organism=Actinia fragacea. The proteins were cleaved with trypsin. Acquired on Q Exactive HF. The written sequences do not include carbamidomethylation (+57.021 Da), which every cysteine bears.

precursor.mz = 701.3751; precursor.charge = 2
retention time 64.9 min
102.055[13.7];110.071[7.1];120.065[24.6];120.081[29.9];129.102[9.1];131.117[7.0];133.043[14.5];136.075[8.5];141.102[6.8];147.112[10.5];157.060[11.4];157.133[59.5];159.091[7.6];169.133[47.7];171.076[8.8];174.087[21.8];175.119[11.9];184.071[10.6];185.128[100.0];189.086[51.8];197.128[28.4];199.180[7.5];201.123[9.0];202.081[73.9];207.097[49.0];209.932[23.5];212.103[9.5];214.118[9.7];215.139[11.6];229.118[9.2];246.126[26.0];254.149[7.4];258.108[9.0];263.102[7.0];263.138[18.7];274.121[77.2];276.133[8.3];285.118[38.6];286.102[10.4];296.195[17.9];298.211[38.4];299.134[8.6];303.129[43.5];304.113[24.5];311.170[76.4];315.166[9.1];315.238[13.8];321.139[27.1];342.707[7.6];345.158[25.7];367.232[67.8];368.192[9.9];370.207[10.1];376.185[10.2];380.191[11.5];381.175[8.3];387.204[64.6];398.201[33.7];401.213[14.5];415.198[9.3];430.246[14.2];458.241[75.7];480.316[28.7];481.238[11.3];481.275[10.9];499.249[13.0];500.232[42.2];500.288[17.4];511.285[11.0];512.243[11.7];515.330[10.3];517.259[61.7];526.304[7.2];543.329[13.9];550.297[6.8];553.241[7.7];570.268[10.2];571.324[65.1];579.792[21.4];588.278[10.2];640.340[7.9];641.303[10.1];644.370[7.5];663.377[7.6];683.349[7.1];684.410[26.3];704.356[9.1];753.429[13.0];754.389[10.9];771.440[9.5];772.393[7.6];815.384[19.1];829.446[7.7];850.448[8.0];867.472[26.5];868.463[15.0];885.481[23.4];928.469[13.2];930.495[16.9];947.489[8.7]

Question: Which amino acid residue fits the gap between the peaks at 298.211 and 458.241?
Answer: It works out to 160.030, which fits cysteine (C) with carbamidomethylation (residue mass 160.031).

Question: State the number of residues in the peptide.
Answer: It has 13 residues.

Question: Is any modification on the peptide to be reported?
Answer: Negative.

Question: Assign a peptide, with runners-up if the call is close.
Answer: AIICIISNPVNST - almost certain, 99%

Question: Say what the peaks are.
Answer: 102.055 is y1-18, 120.065 is y1, 133.043 is C(cam) immonium, 157.133 is a2, 185.128 is b2, 189.086 is y2-18, 207.097 is y2, 298.211 is b3, 299.134 is internal SNP, 303.129 is y3-18, 304.113 is y3-17, 311.170 is internal NPV, 315.166 is internal ISN, 321.139 is y3, 387.204 is internal IIC, 398.201 is internal SNPV, 430.246 is a4, 458.241 is b4, 499.249 is y5-18, 500.232 is y5-17, 500.288 is internal IICI, 517.259 is y5, 543.329 is a5, 571.324 is b5, 684.410 is b6, 753.429 is b7-18, 771.440 is b7, 867.472 is b8-18, 868.463 is b8-17, 885.481 is b8

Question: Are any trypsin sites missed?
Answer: No missed cleavages.

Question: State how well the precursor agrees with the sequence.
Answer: Theory gives m/z 701.3740; the error is then +1.6 ppm.

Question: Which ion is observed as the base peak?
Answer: The signal at m/z 185.128 corresponds to b2, namely the first 2 residues (AI), charge 1+.

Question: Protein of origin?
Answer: Malate dehydrogenase (LOC116287870, A0A6P8H4G2, Actinia tenebrosa), residues 140 to 152.